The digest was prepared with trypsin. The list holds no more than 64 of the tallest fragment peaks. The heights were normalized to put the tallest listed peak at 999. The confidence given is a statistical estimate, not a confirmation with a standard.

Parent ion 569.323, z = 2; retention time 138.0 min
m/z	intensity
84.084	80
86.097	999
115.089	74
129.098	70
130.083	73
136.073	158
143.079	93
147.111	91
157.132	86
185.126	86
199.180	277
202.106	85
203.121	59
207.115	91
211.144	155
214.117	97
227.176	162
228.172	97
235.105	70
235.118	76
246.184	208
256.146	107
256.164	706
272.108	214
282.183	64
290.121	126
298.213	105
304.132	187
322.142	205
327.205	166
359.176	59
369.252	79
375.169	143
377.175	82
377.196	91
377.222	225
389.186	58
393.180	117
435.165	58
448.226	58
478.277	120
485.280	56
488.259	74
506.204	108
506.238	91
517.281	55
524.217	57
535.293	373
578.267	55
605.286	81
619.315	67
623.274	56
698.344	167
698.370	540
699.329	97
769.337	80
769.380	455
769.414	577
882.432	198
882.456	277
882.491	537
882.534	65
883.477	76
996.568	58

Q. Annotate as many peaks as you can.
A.
147.111	y1 +K
246.184	y2 +V
377.222	y3 +M
478.277	y4 +T
535.293	y5 +G
698.344	y6 +Y
769.380	y7 +A
882.491	y8 +L
143.079	b2 +AA
256.164	b3 +I
369.252	b4 +L
130.083	y1-NH3
517.281	y5-H2O
115.089	a2
228.172	a3
157.132	internal AI-CO
185.126	internal AI
199.180	internal IL-CO
207.115	internal AY-CO
227.176	internal IL
235.105	internal AY
272.108	internal GTM-H2O
290.121	internal GTM
298.213	internal AIL
304.132	internal YGT-H2O
322.142	internal YGT
389.186	internal GTMV
393.180	internal AYGT
84.084	imm. K-NH3
86.097	imm. L/I
136.073	imm. Y

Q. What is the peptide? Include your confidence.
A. AAILAYGTMVK
Probability correct: 99%

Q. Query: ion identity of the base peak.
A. The annotation at m/z 86.097 is imm. L/I, which stands for the immonium ion of leucine or isoleucine.

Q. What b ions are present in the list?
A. b2, b3 and b4.